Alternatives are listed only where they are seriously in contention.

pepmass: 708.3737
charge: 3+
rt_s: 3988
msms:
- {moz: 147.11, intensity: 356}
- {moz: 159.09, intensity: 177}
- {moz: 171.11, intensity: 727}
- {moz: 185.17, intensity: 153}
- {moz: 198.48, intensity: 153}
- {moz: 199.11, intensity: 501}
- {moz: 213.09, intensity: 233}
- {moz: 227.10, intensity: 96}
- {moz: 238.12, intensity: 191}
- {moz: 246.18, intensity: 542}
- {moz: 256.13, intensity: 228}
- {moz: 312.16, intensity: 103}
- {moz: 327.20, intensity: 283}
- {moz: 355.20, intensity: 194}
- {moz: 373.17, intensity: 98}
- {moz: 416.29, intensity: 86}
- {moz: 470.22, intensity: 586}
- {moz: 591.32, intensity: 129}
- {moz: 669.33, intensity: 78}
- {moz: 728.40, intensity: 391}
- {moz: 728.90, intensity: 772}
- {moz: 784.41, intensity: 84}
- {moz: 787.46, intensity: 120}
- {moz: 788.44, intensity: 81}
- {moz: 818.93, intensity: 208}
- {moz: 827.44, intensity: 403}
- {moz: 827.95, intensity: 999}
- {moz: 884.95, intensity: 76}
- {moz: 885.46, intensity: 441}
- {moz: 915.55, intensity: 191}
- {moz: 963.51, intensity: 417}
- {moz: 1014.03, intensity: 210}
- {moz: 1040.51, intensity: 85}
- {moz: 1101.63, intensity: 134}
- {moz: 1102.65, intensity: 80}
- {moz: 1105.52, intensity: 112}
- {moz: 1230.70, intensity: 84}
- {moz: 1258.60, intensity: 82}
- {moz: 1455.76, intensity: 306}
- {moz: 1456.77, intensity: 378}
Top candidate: PTGVDPTPEQWKEIEAVVK, confident, 99%
Formula: C96H151N23O31 | Error: +2.2 ppm | Bond coverage: 10 of 18 | Species: Sordaria macrospora | Measured neutral mass: 2122.099 Da | Residues whose order the peaks leave open: P1-T2, P6-T7, P8-Q10, E13-E15, A16-V17, V18-K19
Peak labels: 246.18 is y2, 416.29 is y4, 787.46 is y7, 915.55 is y8, 1101.63 is y9, 1455.76 is y12, 728.40 is y12²⁺, 827.44 is y14²⁺, 884.95 is y15²⁺, 199.11 is b2, 256.13 is b3, 355.20 is b4, 470.22 is b5, 818.93 is y14-NH3²⁺, 238.12 is b3-H2O, 171.11 is a2, 327.20 is a4, 213.09 is DP internal, 227.10 is PE internal, 312.16 is VDP internal, 373.17 is TGVD internal, 669.33 is PEQWK internal, 159.09 is imm(W), 1456.77 is y12 iso1

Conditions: Organism(s): Sordaria macrospora. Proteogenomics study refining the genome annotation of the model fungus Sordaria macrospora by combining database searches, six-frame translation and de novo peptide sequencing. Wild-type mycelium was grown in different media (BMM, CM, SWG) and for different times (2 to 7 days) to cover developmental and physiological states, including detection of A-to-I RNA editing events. The sample: strain: R19027 (wild type); genotype: wild type; genome: PRJNA391581; material: mycelium; time: 7 days; medium: BMM liquid medium; method: trypsin digestion, pH 8. The digesting enzyme was trypsin.